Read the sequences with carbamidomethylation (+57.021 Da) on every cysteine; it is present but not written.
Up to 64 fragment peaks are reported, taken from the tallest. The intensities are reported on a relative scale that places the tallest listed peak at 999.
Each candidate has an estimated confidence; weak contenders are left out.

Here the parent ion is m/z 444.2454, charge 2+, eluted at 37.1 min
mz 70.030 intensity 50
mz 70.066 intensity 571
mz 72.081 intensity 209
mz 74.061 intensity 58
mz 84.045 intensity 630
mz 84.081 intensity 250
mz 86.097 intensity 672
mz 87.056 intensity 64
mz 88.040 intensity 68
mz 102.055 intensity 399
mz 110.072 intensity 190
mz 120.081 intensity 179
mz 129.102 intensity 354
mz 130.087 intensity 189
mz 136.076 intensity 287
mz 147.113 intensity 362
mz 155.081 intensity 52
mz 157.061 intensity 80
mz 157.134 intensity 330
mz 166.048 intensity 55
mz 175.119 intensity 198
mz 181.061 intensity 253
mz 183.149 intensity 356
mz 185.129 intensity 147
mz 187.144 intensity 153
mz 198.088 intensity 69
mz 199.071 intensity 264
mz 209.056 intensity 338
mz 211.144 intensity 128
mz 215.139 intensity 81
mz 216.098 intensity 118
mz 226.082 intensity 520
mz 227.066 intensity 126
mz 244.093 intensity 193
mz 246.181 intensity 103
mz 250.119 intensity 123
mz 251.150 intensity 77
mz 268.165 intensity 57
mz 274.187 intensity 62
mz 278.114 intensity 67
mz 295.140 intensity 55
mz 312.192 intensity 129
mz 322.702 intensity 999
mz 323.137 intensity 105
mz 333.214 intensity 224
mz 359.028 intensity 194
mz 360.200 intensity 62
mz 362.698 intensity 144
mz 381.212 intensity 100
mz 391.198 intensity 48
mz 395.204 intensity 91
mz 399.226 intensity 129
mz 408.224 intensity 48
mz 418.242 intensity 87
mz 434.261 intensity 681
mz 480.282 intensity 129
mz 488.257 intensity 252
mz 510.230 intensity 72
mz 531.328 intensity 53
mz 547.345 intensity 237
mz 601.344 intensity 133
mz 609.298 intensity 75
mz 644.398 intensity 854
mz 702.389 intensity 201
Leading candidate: ENPITSVK (0.99)
Chemical formula: C38H66N10O14 | Calculated monoisotopic mass: 886.4760 Da | Explained intensity: 65% | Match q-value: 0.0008 | Protein's organism: Segatella baroniae | Neutral mass: 886.476 Da
Ion assignments:
mz 70.030 intensity 50 id unknown
mz 70.066 intensity 571 id immonium P
mz 72.081 intensity 209 id immonium V
mz 74.061 intensity 58 id immonium T
mz 84.045 intensity 630 id immonium E-H2O
mz 84.081 intensity 250 id immonium K-NH3
mz 86.097 intensity 672 id immonium L/I
mz 87.056 intensity 64 id immonium N
mz 88.040 intensity 68 id unknown
mz 102.055 intensity 399 id a1
mz 110.072 intensity 190 id unknown
mz 120.081 intensity 179 id unknown
mz 129.102 intensity 354 id y1-H2O
mz 130.087 intensity 189 id y1-NH3
mz 136.076 intensity 287 id unknown
mz 147.113 intensity 362 id y1
mz 155.081 intensity 52 id unknown
mz 157.061 intensity 80 id unknown
mz 157.134 intensity 330 id unknown
mz 166.048 intensity 55 id unknown
mz 175.119 intensity 198 id unknown
mz 181.061 intensity 253 id unknown
mz 183.149 intensity 356 id internal PI-CO
mz 185.129 intensity 147 id unknown
mz 187.144 intensity 153 id internal IT-CO
mz 198.088 intensity 69 id unknown
mz 199.071 intensity 264 id unknown
mz 209.056 intensity 338 id unknown
mz 211.144 intensity 128 id internal PI
mz 215.139 intensity 81 id internal IT
mz 216.098 intensity 118 id a2
mz 226.082 intensity 520 id b2-H2O
mz 227.066 intensity 126 id b2-NH3
mz 244.093 intensity 193 id b2
mz 246.181 intensity 103 id y2
mz 250.119 intensity 123 id unknown
mz 251.150 intensity 77 id unknown
mz 268.165 intensity 57 id unknown
mz 274.187 intensity 62 id unknown
mz 278.114 intensity 67 id unknown
mz 295.140 intensity 55 id unknown
mz 312.192 intensity 129 id internal PIT
mz 322.702 intensity 999 id y6^2
mz 323.137 intensity 105 id b3-H2O
mz 333.214 intensity 224 id y3
mz 359.028 intensity 194 id unknown
mz 360.200 intensity 62 id unknown
mz 362.698 intensity 144 id unknown
mz 381.212 intensity 100 id unknown
mz 391.198 intensity 48 id unknown
mz 395.204 intensity 91 id unknown
mz 399.226 intensity 129 id internal PITS
mz 408.224 intensity 48 id unknown
mz 418.242 intensity 87 id unknown
mz 434.261 intensity 681 id y4
mz 480.282 intensity 129 id unknown
mz 488.257 intensity 252 id unknown
mz 510.230 intensity 72 id unknown
mz 531.328 intensity 53 id unknown
mz 547.345 intensity 237 id y5
mz 601.344 intensity 133 id unknown
mz 609.298 intensity 75 id unknown
mz 644.398 intensity 854 id y6
mz 702.389 intensity 201 id unknown

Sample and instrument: The sample analysed here came from Segatella baroniae B14. Sample conditions: strain: B14; material: cells; medium: M2-B. Digestion was done with trypsin. Tandem mass spectra were obtained on Q Exactive HF by means of HCD fragmentation.